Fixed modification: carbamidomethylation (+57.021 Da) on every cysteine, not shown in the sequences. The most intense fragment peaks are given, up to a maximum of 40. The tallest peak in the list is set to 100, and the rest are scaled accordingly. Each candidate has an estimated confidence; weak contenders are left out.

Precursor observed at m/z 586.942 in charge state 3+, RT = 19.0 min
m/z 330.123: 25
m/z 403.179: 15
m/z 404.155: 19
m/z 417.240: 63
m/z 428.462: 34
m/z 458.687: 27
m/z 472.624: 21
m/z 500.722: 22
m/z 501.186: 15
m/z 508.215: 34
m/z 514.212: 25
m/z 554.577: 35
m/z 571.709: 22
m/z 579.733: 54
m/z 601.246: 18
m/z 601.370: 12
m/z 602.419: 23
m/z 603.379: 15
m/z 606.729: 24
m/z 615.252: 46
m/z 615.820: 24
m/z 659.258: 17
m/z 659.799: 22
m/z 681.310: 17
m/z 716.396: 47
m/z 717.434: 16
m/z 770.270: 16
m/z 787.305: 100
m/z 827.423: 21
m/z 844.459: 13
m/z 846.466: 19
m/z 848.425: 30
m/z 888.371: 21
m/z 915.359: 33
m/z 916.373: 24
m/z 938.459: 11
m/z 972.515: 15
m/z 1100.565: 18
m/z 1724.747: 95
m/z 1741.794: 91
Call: (pyro)-QDHHSAQQQDAIIER
Estimated confidence: very high
PTMs: cyclisation to pyroglutamate on the N-terminus | Calculated mass: 1757.8081 Da | Backbone bonds with an ion: 8 of 14 | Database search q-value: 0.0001 | Protein: HATPase superfamily protein (CCNA_01083, A0A0H3C7A1) | Organism: Caulobacter vibrioides
Marked peaks:
  417.240 y3
  601.370 y5
  716.396 y6
  844.459 y7
  972.515 y8
  1100.565 y9
  501.186 b4
  659.258 b6
  787.305 b7
  915.359 b8
  579.733 b10^2
  615.252 b11^2
  827.423 y7-NH3
  606.729 b11-NH3^2

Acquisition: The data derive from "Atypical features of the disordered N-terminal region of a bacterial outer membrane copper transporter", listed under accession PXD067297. The sample comes from Caulobacter vibrioides NA1000. Experimental condition: strain: NA1000; medium: PYE. Proteins were digested with trypsin. MS used: timsTOF Pro.